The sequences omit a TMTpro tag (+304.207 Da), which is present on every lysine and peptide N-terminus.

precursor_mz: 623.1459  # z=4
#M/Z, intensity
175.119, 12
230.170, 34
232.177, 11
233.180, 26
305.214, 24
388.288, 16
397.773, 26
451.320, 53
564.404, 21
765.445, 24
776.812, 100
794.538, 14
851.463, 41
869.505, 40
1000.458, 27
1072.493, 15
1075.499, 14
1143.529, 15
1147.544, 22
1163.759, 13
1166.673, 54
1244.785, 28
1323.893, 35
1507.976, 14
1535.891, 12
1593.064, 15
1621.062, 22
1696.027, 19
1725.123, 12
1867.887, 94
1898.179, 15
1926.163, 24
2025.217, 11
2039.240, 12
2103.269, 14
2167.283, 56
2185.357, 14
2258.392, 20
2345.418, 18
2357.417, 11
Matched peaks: y1 at 451.320, y2 at 564.404, y4 at 869.505, y7 at 1166.673, y9 at 1696.027, b2 at 794.538, b2(2+) at 397.773, b4 at 1323.893, b6 at 1507.976, b7 at 1621.062, b9 at 1926.163, b10 at 2039.240, y3-NH3 at 765.445, a7 at 1593.064, a9 at 1898.179, tag ion at 305.214
Sequence: GKPKPSISW(diox)LK
How sure: very likely, 90%
Modifications: dioxidation on W9; Chemical formula: C91[13C]28H197N19[15N]8O28; Precursor mass error: +0.9 ppm; Cleavages seen: 6 of 10; Taxon: Mus musculus; Observed mass: 2488.554 Da

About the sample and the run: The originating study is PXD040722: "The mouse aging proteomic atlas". Source organism: Mus musculus. Sample conditions: strain: C57BL/6J; genotype: wild type; mixed in run: ages 6, 15, 24 and 30 months. Cleavage enzyme: trypsin. The instrument was Orbitrap Fusion Lumos.